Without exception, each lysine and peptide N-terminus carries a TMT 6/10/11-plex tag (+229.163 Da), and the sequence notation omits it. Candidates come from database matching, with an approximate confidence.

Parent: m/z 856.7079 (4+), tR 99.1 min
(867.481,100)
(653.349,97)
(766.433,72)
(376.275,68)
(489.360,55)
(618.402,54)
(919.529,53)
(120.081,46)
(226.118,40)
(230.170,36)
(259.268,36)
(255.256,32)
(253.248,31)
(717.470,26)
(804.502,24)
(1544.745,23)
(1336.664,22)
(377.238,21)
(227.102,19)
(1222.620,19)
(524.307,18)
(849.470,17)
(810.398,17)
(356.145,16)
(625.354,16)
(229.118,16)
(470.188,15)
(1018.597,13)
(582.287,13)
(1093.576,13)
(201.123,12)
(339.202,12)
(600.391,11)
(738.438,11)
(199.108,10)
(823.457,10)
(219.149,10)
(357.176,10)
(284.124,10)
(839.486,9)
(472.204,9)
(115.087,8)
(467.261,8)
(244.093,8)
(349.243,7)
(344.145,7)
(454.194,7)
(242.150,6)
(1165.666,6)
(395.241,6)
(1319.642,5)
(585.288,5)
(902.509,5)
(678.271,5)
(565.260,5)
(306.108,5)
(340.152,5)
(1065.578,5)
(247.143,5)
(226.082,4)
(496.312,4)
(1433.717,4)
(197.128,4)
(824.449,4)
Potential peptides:
- FFEITPEENPQLQDLDIFVN(deam)SVEIK (confidence 99%)
Molecular formula: C152[13C]8H245N31[15N]2O49 | Calculated mass: 3422.7903 Da | Share of listed intensity explained: 85% | Backbone bonds with an ion: 17 of 24 | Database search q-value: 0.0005 | Precursor neutral mass: 3422.802 Da
Fragment matches: 376.275 y1, 489.360 y2, 618.402 y3, 717.470 y4, 804.502 y5, 919.529 y6, 1018.597 y7, 1165.666 y8, 377.238 b1, 524.307 b2, 653.349 b3, 766.433 b4, 867.481 b5, 1093.576 b7, 1222.620 b8, 1336.664 b9, 1433.717 b10, 600.391 y3-H2O, 902.509 y6-NH3, 849.470 b5-H2O, 1319.642 b9-NH3, 1544.745 b11-NH3, 349.243 a1, 496.312 a2, 625.354 a3, 738.438 a4, 839.486 a5, 1065.578 a7, 199.108 int TP, 201.123 int DL-CO, 219.149 int FV-CO, 226.082 int EN-H2O, 226.118 int PQ, 227.102 int PE, 229.118 int DL, 242.150 int QL, 244.093 int EN, 247.143 int FV, 339.202 int PQL, 344.145 int DLD, 356.145 int PEE, 357.176 int LQD, 467.261 int PQLQ, 470.188 int PEEN, 472.204 int QDLD, 582.287 int PQLQD, 120.081 imm. F, 230.170 cleaved tag

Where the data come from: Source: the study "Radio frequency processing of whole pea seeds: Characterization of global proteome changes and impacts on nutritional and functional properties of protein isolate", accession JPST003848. The sample analysed here came from Lathyrus oleraceus subsp. oleraceus. Conditions of this sample: material: seed protein isolate. Proteins were subjected to digestion with trypsin. The spectra were recorded on Q Exactive.